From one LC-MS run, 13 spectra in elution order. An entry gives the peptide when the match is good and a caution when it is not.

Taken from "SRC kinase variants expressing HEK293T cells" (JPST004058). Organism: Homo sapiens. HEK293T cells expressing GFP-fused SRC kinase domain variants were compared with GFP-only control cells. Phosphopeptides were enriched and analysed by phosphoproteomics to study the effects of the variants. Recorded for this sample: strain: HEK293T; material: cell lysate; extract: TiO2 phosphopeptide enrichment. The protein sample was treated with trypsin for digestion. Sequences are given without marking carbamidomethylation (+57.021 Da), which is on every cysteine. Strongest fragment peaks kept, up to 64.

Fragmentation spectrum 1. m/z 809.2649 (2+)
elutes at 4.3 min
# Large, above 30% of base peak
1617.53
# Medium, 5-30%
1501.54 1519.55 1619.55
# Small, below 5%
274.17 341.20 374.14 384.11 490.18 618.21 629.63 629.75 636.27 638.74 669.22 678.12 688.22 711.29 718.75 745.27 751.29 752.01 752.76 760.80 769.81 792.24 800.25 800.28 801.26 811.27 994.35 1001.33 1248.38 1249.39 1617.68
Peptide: NEEDEGHS[Phospho]NSS[Phospho]PR [0.60]; else NEEDEGHSNS[Phospho]S[Phospho]PR [0.25]
Protein's organism: Homo sapiens
Peak labels for the leading candidate: {"341.20": "y3-98", "638.74": "y11-98^2", "800.25": "precursor-18^2", "811.27": "b7", "994.35": "b9-98", "1001.33": "y8", "1248.38": "b11-98", "1249.39": "b11-98 M+1", "1617.53": "precursor"}

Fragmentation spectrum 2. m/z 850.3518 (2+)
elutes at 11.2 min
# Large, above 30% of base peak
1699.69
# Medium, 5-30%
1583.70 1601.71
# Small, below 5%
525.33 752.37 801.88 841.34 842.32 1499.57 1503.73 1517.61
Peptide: LSGEHS[Phospho]ESST[Phospho]PRPR [0.10]; else LSGEHSES[Phospho]ST[Phospho]PRPR [0.10]; else LSGEHSESS[Phospho]T[Phospho]PRPR [0.10]; else LSGEHS[Phospho]ESS[Phospho]TPRPR [0.05]
Peak labels for the leading candidate: {"525.33": "y4", "841.34": "precursor-18^2", "1499.57": "y12", "1699.69": "precursor"}

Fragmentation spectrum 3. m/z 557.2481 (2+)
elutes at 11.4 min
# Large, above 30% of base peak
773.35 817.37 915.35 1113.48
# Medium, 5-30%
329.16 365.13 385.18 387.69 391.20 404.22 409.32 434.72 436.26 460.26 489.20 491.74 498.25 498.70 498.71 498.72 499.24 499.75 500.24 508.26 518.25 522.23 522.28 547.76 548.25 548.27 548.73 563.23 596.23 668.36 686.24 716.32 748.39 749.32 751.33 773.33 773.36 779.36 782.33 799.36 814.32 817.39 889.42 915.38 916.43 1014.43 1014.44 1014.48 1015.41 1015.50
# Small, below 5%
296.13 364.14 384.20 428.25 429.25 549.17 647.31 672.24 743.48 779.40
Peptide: VVTS[Phospho]ENEAGK [0.80]; else VVT[Phospho]SENEAGK [0.15]
Protein's organism: Homo sapiens
Peak labels for the leading candidate: {"404.22": "y4", "498.25": "b5-98", "498.71": "y9-18^2", "500.24": "y5-18", "508.26": "precursor-98^2", "518.25": "y5", "548.25": "precursor-18^2", "548.73": "precursor-17^2", "596.23": "b5", "647.31": "y6", "716.32": "y7-98", "817.37": "y8-98", "915.35": "y8", "916.43": "y9-98", "1014.43": "y9", "1113.48": "precursor"}

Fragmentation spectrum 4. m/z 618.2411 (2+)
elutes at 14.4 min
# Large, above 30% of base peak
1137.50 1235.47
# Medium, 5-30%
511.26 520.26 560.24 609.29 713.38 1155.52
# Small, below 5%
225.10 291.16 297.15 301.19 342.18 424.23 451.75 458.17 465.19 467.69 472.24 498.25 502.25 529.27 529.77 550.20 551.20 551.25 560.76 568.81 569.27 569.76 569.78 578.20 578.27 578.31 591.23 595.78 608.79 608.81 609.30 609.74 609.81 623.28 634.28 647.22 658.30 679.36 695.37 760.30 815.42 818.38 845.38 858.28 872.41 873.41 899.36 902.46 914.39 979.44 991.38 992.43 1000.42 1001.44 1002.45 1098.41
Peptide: HSS[Phospho]S[Phospho]VSLSSGK [0.40]; else HSS[Phospho]SVS[Phospho]LSSGK [0.20]; else HSSS[Phospho]VS[Phospho]LSSGK [0.15]; else HS[Phospho]SS[Phospho]VSLSSGK [0.05]
Peak labels for the leading candidate: {"225.10": "b2", "291.16": "y3", "467.69": "b9-98^2", "578.31": "y6", "647.22": "b6-98", "760.30": "b7-98", "858.28": "b7", "991.38": "b10-98", "1000.42": "y10-98", "1098.41": "y10", "1235.47": "precursor"}

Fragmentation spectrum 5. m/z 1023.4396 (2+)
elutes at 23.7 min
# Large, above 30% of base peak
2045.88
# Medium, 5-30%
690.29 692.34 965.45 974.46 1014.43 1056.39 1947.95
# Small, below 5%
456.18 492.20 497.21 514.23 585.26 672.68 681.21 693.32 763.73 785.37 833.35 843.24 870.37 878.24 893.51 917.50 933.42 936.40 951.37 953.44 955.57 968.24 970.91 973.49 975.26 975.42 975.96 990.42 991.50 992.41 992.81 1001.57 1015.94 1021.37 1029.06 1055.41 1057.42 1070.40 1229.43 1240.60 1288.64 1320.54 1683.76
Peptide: KPVTVS[Phospho]PTTPTS[Phospho]PTEGEAS [0.65]; else KPVTVS[Phospho]PTTPT[Phospho]SPTEGEAS [0.10]; else KPVT[Phospho]VSPTTPTS[Phospho]PTEGEAS [0.10]
Protein's organism: Homo sapiens
Peak labels for the leading candidate: {"492.20": "y5", "690.29": "y7", "692.34": "b6", "833.35": "b15-18^2", "893.51": "b9-98", "970.91": "b18^2", "973.49": "b9-18", "974.46": "precursor-98^2", "991.50": "b9", "1014.43": "precursor-18^2", "1055.41": "y10", "1683.76": "b15", "2045.88": "precursor"}

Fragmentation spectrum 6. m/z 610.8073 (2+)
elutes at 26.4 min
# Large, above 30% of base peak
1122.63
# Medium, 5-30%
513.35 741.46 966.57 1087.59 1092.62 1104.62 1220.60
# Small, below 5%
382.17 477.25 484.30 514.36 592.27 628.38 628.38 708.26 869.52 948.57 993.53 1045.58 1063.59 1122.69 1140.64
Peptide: SS[Phospho]PQLDPLRK [0.60]; else S[Phospho]SPQLDPLRK [0.35]
Protein's organism: Homo sapiens
Peak labels for the leading candidate: {"382.17": "b4-98", "513.35": "y4", "628.38": "y5", "708.26": "b6", "741.46": "y6", "869.52": "y7", "948.57": "y8-18", "966.57": "y8", "1220.60": "precursor"}

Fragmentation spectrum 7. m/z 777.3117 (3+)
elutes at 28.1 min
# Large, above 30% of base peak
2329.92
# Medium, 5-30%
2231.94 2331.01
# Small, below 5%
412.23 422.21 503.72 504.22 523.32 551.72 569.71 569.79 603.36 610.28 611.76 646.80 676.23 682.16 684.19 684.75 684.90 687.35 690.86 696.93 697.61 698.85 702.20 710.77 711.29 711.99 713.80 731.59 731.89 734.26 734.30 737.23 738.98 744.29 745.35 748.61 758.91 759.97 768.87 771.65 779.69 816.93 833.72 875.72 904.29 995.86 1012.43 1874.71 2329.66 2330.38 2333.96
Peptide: TPEQYYQTFS[Phospho]PSSSHS[Phospho]PAR [0.35]; else TPEQYYQT[Phospho]FSPSSSHS[Phospho]PAR [0.05]; else TPEQYYQTFSPS[Phospho]SSHS[Phospho]PAR [0.05]; else TPEQYYQTFSPSS[Phospho]SHS[Phospho]PAR [0.05]
Peak labels for the leading candidate: {"412.23": "y4-98", "710.77": "y12^2", "734.30": "y6", "771.65": "precursor-17^3", "1874.71": "y15", "2329.92": "precursor"}

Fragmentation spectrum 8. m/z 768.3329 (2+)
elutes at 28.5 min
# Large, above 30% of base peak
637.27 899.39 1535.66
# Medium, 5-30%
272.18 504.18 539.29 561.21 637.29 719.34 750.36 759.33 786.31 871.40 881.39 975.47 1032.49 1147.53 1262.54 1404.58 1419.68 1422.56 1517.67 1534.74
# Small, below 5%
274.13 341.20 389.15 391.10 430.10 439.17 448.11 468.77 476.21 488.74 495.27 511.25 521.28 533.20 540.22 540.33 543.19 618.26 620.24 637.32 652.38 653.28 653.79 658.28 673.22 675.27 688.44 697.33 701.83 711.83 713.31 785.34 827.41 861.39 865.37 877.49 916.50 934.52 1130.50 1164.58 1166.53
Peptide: LCDDGPQLPTS[Phospho]PR [0.98]
Intensity explained: 81% | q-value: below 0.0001 | Protein's organism: Homo sapiens
Peak labels: {"272.18": "y2", "274.13": "b2", "341.20": "y3-98", "389.15": "b3", "391.10": "internal-CDD", "439.17": "y3", "504.18": "b4", "533.20": "a5", "539.29": "y5-98", "540.22": "y4", "543.19": "b5-18", "561.21": "b5", "620.24": "y5-17", "637.27": "y5", "652.38": "y6-98", "719.34": "precursor-98^2", "750.36": "y6", "759.33": "precursor-18^2", "786.31": "b7", "861.39": "y7-17", "871.40": "a8", "877.49": "y8-98", "881.39": "b8-18", "899.39": "b8", "934.52": "y9-98", "975.47": "y8", "1032.49": "y9", "1130.50": "y10-17", "1147.53": "y10", "1164.58": "y11-98", "1166.53": "b11-98", "1262.54": "y11", "1404.58": "y12-18", "1422.56": "y12", "1535.66": "precursor"}

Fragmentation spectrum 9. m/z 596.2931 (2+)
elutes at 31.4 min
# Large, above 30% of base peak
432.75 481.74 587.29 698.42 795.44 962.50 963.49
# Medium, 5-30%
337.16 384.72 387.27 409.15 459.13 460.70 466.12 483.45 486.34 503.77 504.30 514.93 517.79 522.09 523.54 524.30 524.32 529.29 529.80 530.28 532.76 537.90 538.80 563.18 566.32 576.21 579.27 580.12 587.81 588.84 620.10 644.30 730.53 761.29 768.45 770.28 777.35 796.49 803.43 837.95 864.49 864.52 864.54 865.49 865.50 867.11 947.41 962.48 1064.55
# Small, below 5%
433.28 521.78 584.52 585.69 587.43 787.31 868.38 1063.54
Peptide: QTPS[Phospho]PDVVLR [0.99]
Intensity explained: 32% | Protein's organism: Homo sapiens
Peak labels: {"387.27": "y3", "432.75": "y8-98^2", "481.74": "y8^2", "486.34": "y4", "576.21": "internal-PS[Phospho]PDV", "587.29": "precursor-18^2", "698.42": "y6", "787.31": "b7-18", "864.49": "y8-98", "962.48": "y8", "1063.54": "y9"}

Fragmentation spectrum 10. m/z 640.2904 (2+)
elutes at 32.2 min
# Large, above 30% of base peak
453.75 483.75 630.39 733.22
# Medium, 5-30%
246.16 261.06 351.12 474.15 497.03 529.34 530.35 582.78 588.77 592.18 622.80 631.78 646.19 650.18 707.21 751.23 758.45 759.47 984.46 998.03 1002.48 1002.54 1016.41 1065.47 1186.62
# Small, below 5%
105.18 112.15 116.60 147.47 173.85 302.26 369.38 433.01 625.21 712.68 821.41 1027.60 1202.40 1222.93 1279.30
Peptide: DYY[Phospho]QTLGLAR [0.85]; else DY[Phospho]YQTLGLAR [0.15]
Intensity explained: 44% | Protein's organism: Homo sapiens
Peak labels for the leading candidate: {"246.16": "y2", "529.34": "y5", "582.78": "y9^2", "630.39": "y6", "631.78": "precursor-17^2", "650.18": "b4", "733.22": "b5-18", "751.23": "b5", "758.45": "y7", "984.46": "y8-17", "1016.41": "b8-18"}

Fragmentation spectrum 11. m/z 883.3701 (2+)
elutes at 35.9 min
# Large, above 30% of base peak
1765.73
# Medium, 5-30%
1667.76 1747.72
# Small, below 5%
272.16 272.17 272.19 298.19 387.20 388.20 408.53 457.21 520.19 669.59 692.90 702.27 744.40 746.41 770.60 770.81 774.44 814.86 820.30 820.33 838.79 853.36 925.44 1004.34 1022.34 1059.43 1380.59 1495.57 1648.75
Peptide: HKSS[Phospho]SSFT[Phospho]PFIDPR [0.20]; else HKS[Phospho]SSSFT[Phospho]PFIDPR [0.15]; else HKSS[Phospho]SS[Phospho]FTPFIDPR [0.15]; else HKS[Phospho]SSS[Phospho]FTPFIDPR [0.15]
Peak labels for the leading candidate: {"272.17": "y2", "387.20": "y3", "520.19": "b4", "744.40": "y6", "1004.34": "b8-18", "1022.34": "b8", "1765.73": "precursor"}

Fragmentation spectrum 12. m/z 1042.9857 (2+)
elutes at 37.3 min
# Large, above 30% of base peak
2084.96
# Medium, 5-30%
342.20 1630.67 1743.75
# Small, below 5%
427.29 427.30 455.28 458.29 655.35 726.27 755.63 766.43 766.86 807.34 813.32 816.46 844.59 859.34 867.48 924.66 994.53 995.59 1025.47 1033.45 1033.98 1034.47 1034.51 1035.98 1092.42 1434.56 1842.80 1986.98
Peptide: IEVLPVDTGAGGYSGNSGS[Phospho]PK [0.70]; else IEVLPVDTGAGGYSGNS[Phospho]GSPK [0.15]
Protein's organism: Homo sapiens
Peak labels for the leading candidate: {"342.20": "b3", "455.28": "b4", "726.27": "y7", "766.43": "b7", "766.86": "y17-98^2", "807.34": "y17-17^2", "813.32": "y8", "867.48": "b8", "1033.98": "precursor-18^2", "1034.47": "precursor-17^2", "1434.56": "y15", "1630.67": "y17", "1743.75": "y18", "1842.80": "y19"}

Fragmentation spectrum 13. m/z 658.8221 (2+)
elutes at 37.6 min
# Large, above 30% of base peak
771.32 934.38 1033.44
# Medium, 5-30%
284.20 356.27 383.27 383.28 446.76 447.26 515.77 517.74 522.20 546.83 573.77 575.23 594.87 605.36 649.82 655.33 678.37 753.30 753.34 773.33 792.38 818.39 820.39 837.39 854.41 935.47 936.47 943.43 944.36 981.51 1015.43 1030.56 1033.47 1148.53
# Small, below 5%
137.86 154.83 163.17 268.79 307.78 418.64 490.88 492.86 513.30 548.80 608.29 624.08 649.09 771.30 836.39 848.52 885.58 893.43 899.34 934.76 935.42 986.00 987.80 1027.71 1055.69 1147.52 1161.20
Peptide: GLIVYCVTS[Phospho]PK [0.85]; else GLIVYCVT[Phospho]SPK [0.10]
Intensity explained: 46% | Protein's organism: Homo sapiens
Peak labels for the leading candidate: {"284.20": "b3", "383.27": "b4", "513.30": "y5-98", "573.77": "y9^2", "649.82": "precursor-18^2", "753.30": "y6-18", "771.32": "y6", "836.39": "y7-98", "934.38": "y7", "935.47": "y8-98", "936.47": "y8-98 M+1", "1015.43": "y8-18", "1033.44": "y8"}